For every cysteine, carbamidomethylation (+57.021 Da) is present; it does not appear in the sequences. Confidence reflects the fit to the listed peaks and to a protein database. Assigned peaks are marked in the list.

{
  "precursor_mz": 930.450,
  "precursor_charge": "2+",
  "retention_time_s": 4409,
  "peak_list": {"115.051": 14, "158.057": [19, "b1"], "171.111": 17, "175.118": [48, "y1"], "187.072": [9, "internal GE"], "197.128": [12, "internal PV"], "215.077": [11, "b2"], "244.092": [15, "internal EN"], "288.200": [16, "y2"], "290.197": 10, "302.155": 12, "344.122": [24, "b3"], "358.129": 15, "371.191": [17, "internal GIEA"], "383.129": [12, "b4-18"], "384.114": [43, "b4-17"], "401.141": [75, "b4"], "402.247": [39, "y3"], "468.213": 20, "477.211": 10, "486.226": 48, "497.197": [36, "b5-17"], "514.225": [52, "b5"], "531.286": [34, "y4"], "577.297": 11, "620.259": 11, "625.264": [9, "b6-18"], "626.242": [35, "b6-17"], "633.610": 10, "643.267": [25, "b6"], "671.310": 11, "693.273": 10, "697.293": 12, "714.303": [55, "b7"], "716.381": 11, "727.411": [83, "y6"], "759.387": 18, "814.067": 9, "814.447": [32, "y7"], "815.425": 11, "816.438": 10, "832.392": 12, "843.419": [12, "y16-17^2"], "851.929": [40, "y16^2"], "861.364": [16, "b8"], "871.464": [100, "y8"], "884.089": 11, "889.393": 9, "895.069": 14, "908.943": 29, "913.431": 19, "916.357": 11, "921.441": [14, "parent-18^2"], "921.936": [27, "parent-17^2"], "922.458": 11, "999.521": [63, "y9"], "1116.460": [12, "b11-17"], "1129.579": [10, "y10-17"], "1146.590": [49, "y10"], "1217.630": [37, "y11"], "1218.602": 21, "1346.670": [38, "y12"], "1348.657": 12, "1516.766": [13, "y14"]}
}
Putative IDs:
1. (+43.01)-NGEGIEAFQGSPVENLR - possible, 50%
Observed mass: 1858.885 Da

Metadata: The sample is from Haloferax mediterranei ATCC 33500. Sample conditions: strain: R-4 (ATCC 33500); material: membrane fraction (detergent micelles); genotype: wild type; treatment: anaerobic with 50 mM nitrate (denitrifying); time: 6 days anaerobic incubation; medium: 20% salt water with 0.5% yeast extract; extract: Triton X-100 solubilised membrane proteins; method: reversed-phase peptide LC, positive ESI QTOF, Auto MS/MS. Proteins were subjected to digestion with trypsin. MS2 fragmentation method: CID.